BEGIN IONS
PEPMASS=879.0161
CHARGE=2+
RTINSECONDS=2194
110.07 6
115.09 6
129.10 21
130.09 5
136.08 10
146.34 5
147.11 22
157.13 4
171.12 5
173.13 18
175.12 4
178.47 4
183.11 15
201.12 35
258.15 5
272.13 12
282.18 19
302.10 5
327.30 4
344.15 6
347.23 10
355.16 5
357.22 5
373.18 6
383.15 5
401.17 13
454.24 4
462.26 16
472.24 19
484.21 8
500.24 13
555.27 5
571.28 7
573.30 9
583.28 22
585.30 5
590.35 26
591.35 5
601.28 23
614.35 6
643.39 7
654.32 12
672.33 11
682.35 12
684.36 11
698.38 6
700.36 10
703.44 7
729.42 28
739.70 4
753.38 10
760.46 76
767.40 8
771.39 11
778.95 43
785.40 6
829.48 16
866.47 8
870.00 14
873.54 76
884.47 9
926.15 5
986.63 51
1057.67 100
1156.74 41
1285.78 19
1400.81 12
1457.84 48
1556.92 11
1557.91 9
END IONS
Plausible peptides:
  VTVGDEVAIIGIKDTVK, 99%
Mods: none
Chemical formula: C78H137N19O26
Precursor mass error: +11.1 ppm
Intensity explained: 83%
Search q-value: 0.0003
Source protein: Elongation factor Tu (tuf, A0A4P6HN18)
Residues: 240-256
Observed mass: 1756.018 Da
Ion assignments:
129.10: y1-H2O+
130.09: y1-NH3+
147.11: y1+
171.12: internal VA
173.13: a2+
183.11: b2-H2O+
201.12: b2+
258.15: internal TVG
272.13: internal VGD
282.18: b3-H2O+
302.10: internal GDE
344.15: internal DEV
347.23: y3+
357.22: b4+
373.18: internal TVGD
401.17: internal VGDE
454.24: b5-H2O+
462.26: y4+
472.24: b5+
583.28: b6-H2O+
590.35: y5+
601.28: b6+
643.39: y12++
682.35: b7-H2O+
700.36: b7+
703.44: y6+
729.42: y14++
753.38: b8-H2O+
760.46: y7+
771.39: b8+
778.95: y15++
829.48: y16++
866.47: b9-H2O+
870.00: precursor-H2O++
873.54: y8+
884.47: b9+
986.63: y9+
1057.67: y10+
1156.74: y11+
1285.78: y12+
1400.81: y13+
1457.84: y14+
1556.92: y15+

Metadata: Experimental condition: material: cells; genotype: wild type; treatment: electron donor: methanol; dose: 20 mM; medium: sulfate basal medium with cobalt and vitamin B12; time: mid-exponential phase. Protein cleavage by trypsin. MS2 spectra: HCD, acquired on Orbitrap Exploris 480.